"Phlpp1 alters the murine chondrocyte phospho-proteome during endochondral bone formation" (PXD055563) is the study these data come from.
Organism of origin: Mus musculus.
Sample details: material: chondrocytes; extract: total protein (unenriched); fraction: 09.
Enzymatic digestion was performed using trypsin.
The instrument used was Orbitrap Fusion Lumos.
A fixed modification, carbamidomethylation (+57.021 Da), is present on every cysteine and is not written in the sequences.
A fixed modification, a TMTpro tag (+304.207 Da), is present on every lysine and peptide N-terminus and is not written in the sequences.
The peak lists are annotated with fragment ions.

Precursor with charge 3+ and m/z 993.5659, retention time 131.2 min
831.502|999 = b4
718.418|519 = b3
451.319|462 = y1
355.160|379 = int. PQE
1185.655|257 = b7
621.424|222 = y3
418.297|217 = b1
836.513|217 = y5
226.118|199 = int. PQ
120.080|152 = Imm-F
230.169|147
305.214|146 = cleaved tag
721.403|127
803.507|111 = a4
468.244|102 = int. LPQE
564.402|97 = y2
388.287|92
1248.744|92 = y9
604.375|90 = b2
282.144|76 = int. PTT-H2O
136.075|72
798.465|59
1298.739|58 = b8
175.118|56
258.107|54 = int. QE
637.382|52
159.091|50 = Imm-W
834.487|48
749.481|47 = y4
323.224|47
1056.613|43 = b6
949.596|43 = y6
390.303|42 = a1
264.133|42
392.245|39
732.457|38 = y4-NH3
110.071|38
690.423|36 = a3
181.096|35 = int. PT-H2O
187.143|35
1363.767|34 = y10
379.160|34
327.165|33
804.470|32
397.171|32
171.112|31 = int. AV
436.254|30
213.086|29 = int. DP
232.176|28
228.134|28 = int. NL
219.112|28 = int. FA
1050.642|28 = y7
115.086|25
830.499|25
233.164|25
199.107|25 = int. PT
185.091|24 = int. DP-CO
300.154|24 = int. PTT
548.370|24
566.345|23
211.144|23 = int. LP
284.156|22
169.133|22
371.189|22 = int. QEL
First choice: LWNLPQELFAVDPTTISQGLK
Assignment confidence: firm, 99%
Theoretical neutral mass: 2977.6774 Da
Error: -0.5 ppm
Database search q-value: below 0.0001
Protein match: Dual specificity protein phosphatase 12 (Dusp12, Q9D0T2)
Organism: Mus musculus
Observed mass: 2977.676 Da
Order taken from the database: P5-Q6, F9-V11, P13-T14